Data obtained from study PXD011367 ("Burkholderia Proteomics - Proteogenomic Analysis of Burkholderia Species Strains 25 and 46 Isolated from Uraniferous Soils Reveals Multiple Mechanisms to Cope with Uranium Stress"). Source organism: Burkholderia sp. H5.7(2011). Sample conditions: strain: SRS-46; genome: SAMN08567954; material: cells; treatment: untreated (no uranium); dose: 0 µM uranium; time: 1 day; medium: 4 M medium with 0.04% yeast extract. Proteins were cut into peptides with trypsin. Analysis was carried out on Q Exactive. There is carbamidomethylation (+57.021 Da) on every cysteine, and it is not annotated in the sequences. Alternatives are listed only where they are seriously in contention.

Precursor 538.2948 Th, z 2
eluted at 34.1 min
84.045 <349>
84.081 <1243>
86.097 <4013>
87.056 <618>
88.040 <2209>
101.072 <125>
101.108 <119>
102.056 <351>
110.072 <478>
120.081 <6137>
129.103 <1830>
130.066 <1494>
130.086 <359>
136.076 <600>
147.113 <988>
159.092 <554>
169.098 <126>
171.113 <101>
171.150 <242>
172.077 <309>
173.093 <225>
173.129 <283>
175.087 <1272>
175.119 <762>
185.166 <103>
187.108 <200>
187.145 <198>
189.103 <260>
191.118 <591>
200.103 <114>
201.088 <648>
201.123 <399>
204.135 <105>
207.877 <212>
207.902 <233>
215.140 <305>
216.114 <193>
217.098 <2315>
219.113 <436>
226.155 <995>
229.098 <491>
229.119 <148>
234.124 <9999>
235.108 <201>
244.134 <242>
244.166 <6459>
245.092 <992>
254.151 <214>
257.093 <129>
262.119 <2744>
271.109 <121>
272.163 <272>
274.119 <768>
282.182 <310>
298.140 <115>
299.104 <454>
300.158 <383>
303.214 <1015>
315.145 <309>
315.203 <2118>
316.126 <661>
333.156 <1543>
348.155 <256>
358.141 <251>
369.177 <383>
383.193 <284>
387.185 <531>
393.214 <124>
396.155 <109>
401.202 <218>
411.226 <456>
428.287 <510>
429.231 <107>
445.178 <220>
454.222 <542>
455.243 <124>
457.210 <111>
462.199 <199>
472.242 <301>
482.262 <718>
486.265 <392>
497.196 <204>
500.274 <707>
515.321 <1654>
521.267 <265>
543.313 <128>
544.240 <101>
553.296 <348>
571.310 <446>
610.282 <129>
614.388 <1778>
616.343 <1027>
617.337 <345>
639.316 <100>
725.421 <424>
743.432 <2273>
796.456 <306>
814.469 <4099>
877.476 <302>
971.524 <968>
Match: NFAEVSLAPK 99%
Mods: none
Intensity explained: 70%
Bonds covered: 8 of 9
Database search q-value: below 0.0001
Measured neutral mass: 1074.575 Da
Fragment assignments: 147.113 (y1), 244.166 (y2), 315.203 (y3), 428.287 (y4), 515.321 (y5), 614.388 (y6), 743.432 (y7), 814.469 (y8), 262.119 (b2), 333.156 (b3), 462.199 (b4), 129.103 (y1-H2O), 130.086 (y1-NH3), 226.155 (y2-H2O), 725.421 (y7-H2O), 796.456 (y8-H2O), 245.092 (b2-NH3), 315.145 (b3-H2O), 316.126 (b3-NH3), 544.240 (b5-NH3), 87.056 (a1), 234.124 (a2), 169.098 (int(AP)), 173.093 (int(AE-CO)), 173.129 (int(SL-CO)), 187.108 (int(VS)), 191.118 (int(FA-CO)), 201.088 (int(AE)), 201.123 (int(SL)), 219.113 (int(FA)), 229.119 (int(EV)), 254.151 (int(SLA-H2O)), 272.163 (int(SLA)), 282.182 (int(LAP)), 300.158 (int(AEV)), 348.155 (int(FAE)), 387.185 (int(AEVS)), 429.231 (int(EVSL)), 84.045 (immonium E-H2O), 84.081 (immonium K-NH3), 86.097 (immonium L/I), 101.108 (immonium K), 102.056 (immonium E), 120.081 (immonium F)